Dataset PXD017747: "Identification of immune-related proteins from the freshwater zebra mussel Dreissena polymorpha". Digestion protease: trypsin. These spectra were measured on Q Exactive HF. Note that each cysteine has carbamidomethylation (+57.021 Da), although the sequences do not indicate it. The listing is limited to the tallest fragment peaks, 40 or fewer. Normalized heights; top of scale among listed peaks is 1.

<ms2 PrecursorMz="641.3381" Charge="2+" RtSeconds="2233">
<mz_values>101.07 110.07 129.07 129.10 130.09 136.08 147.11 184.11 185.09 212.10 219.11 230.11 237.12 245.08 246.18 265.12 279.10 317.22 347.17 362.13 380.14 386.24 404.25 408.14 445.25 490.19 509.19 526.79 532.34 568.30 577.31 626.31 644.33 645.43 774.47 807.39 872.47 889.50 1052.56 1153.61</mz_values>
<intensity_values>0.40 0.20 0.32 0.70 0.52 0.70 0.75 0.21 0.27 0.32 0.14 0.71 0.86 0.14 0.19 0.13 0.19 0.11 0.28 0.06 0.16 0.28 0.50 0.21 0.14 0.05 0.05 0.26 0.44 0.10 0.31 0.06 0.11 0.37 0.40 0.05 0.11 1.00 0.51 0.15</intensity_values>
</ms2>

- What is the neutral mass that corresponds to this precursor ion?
  The neutral mass is 1280.662 Da, from (m/z − 1.00728) × 2.

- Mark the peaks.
  147.11: y1
246.18: y2
317.22: y3
404.25: y4
532.34: y5
645.43: y6
774.47: y7
889.50: y8
445.25: y8^2
1052.56: y9
526.79: y9^2
1153.61: y10
577.31: y10^2
129.07: b2
230.11: b3
129.10: y1-H2O
130.09: y1-NH3
386.24: y4-H2O
872.47: y8-NH3
568.30: y10-H2O^2
212.10: b3-H2O
490.19: b5-H2O
101.07: a2
237.12: internal TY-CO
245.08: internal DE
265.12: internal TY
279.10: internal YD
362.13: internal TYD-H2O
380.14: internal TYD
408.14: internal YDE
509.19: internal TYDE
136.08: immonium Y

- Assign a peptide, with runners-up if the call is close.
  GATYDEIKSAVK (prob. 0.99)

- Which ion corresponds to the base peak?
  m/z 889.50, ion y8, the last 8 residues (DEIKSAVK), charge 1+.

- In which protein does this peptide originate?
  Glyceraldehyde-3-phosphate dehydrogenase (DPMN_123012, A0A9D4GTI0), residues 252 to 263.